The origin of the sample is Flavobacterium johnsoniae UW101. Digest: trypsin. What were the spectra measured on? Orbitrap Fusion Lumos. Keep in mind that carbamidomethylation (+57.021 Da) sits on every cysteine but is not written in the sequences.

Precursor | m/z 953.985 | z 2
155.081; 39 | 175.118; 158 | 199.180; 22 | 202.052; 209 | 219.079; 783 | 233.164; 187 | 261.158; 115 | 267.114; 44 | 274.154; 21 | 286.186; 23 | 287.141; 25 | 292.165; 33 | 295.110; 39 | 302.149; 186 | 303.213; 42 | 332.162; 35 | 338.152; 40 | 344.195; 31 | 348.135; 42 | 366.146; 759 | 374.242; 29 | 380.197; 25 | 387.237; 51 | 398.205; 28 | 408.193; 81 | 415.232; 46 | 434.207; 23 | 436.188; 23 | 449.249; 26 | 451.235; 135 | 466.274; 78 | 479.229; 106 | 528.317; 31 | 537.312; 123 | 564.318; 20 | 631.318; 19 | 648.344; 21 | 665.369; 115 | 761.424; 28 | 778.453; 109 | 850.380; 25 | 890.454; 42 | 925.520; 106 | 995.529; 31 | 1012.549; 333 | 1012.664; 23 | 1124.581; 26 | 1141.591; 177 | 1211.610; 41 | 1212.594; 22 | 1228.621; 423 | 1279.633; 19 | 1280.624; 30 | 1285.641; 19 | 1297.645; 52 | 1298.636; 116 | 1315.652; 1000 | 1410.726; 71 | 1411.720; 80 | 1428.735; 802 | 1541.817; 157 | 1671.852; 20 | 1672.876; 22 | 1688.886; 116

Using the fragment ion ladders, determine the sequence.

Since the precursor at m/z 953.985 has charge 2+, its neutral mass is 1905.955 Da.

Take water plus a proton (19.018) as the start and read the y series from the C-terminus:
y1 175.118: +156.100 = R
y2 303.213: +128.095 = K
y3 466.274: +163.061 = Y
y4 537.312: +71.038 = A
y5 665.369: +128.057 = Q
y6 778.453: +113.084 = L/I
y7 925.520: +147.067 = F
y8 1012.549: +87.029 = S
y9 1141.591: +129.042 = E
y10 1228.621: +87.030 = S
y11 1315.652: +87.031 = S
y12 1428.735: +113.083 = L/I
y13 1541.817: +113.082 = L/I
y14 1688.886: +147.069 = F
Difference between MH+ and the last y ion: 218.08 = a gap that fits A + M(+15.99), or M + S (order open)

Take a proton (1.007) as the start and read the b series from the N-terminus:
b2 219.079: +218.072 = a gap that fits A + M(+15.99), or M + S (order open)
b3 366.146: +147.067 = F
b4 479.229: +113.083 = L/I

That gives [218.072 Da]FLLSSESFLQAYKR; these steps do not settle the rest. L = Leu or Ile.

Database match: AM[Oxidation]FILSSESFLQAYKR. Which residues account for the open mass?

- AM[Oxidation]: calculated 218.073, observed 218.072
Its calculated mass is 1905.966 Da, and the precursor gives 1905.955.

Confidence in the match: very strong
What each peak is:
175.12: y_1 +R
303.21: y_2 +K
466.27: y_3 +Y
537.31: y_4 +A
665.37: y_5 +Q
778.45: y_6 +L
925.52: y_7 +F
1012.55: y_8 +S
1141.59: y_9 +E
1228.62: y_10 +S
1315.65: y_11 +S
1428.74: y_12 +L
1541.82: y_13 +I
1688.89: y_14 +F
219.08: b_2 +AM[Oxidation]
366.15: b_3 +F
479.23: b_4 +I
286.19: y_2-NH3
449.25: y_3-NH3
648.34: y_5-NH3
761.42: y_6-NH3
995.53: y_8-NH3
1297.65: y_11-H2O
1298.64: y_11-NH3
1410.73: y_12-H2O
1411.72: y_12-NH3
1671.85: y_14-NH3
155.08: b_2-CH4SO
302.15: b_3-CH4SO
348.14: b_3-H2O
415.23: b_4-CH4SO
528.32: b_5-CH4SO
338.15: a_3
451.24: a_4
233.16: internal FI-CO
261.16: internal FI
267.11: internal M[Oxidation]F-CO
292.17: internal YK
295.11: internal M[Oxidation]F
374.24: internal FIL
408.19: internal M[Oxidation]FI